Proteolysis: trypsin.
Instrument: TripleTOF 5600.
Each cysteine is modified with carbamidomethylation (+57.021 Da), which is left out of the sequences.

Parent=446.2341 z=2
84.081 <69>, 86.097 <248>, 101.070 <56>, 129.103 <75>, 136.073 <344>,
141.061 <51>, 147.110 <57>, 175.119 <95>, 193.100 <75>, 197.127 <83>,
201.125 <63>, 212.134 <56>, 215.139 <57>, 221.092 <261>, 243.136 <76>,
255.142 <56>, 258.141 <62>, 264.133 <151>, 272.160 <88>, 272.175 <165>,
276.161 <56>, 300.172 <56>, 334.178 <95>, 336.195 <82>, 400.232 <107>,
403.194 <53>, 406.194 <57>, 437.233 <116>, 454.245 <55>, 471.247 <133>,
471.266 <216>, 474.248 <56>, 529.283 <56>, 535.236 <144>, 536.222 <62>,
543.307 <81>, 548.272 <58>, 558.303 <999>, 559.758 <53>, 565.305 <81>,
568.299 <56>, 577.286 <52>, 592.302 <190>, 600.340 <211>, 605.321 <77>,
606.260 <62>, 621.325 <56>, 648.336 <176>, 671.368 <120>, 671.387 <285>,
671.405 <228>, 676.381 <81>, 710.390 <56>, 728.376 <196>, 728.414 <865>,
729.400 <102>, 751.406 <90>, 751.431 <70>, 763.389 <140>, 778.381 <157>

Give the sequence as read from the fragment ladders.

Precursor m/z 446.2341, charge 2+, neutral mass 890.454 Da.

y series, read from the C-terminus, starting from water plus a proton (19.018):
y1 175.119: +156.101 = R
y2 272.175: +97.056 = P
y3 400.232: +128.057 = Q
y4 471.266: +71.034 = A
y5 558.303: +87.037 = S
y6 671.387: +113.084 = L/I
y7 728.414: +57.027 = G
Subtract the last y ion from the whole peptide (MH+): 163.05 = Y

Starting from a proton (1.007), the b series reads from the N-terminus:
b2 221.092: +220.085 = a gap consistent with G + Y
b3 334.178: +113.086 = L/I

The peptide that matches is YGLSAQPR, with a calculated mass of 890.461 Da. The mass differences alone cannot distinguish L from I.

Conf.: 0.99
Fragment ions: 86.097 = immonium L/I, 101.070 = immonium Q, 136.073 = immonium Y, 175.119 = y1, 193.100 = a2, 201.125 = LS internal, 221.092 = b2, 255.142 = y2-NH3, 272.160 = LSA internal, 272.175 = y2, 334.178 = b3, 336.195 = y6(2+), 400.232 = y3, 403.194 = b4-H2O, 437.233 = precursor-H2O(2+), 454.245 = y4-NH3, 471.266 = y4, 558.303 = y5, 671.387 = y6, 710.390 = y7-H2O, 728.414 = y7